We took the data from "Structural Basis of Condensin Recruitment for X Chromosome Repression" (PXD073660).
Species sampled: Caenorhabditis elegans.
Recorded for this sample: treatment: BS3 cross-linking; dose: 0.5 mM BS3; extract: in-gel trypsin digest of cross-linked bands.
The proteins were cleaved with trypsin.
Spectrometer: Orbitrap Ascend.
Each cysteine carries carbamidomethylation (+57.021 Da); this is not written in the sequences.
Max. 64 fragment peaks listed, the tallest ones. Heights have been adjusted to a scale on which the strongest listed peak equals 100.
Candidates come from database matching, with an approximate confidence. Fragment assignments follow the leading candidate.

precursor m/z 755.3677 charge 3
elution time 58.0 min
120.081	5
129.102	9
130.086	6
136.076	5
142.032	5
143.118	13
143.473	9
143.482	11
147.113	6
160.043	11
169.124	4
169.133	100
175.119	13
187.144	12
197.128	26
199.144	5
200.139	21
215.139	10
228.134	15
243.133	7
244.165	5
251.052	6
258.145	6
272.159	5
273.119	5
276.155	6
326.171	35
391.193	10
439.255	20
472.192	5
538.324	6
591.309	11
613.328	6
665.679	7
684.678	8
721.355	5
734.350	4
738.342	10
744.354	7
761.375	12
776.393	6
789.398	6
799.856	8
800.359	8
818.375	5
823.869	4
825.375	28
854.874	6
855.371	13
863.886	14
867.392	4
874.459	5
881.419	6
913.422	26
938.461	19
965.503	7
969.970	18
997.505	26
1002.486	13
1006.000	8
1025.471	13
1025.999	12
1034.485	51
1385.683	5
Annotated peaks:
147.113	y1
276.155	y2
867.392	y7
799.856	y13^2
863.886	y14^2
913.422	y15^2
969.970	y16^2
1034.485	y17^2
197.128	b2
326.171	b3
439.255	b4
538.324	b5
129.102	y1-H2O
130.086	y1-NH3
258.145	y2-H2O
854.874	y14-H2O^2
855.371	y14-NH3^2
881.419	y15-CH4SO^2
1002.486	y17-CH4SO^2
1025.471	y17-H2O^2
169.133	a2
200.139	int(VQ-CO)
215.139	int(EL-CO)
228.134	int(VQ)
243.133	int(EL)
800.359	y13^2 13C
Interpretation: (+26)-AVELVQMDEDKLM(ox)EAMIEK, 0.75 / (+26)-AVELVQMDEDKLMEAM(ox)IEK, 0.05
Same sequence; the site is what is uncertain.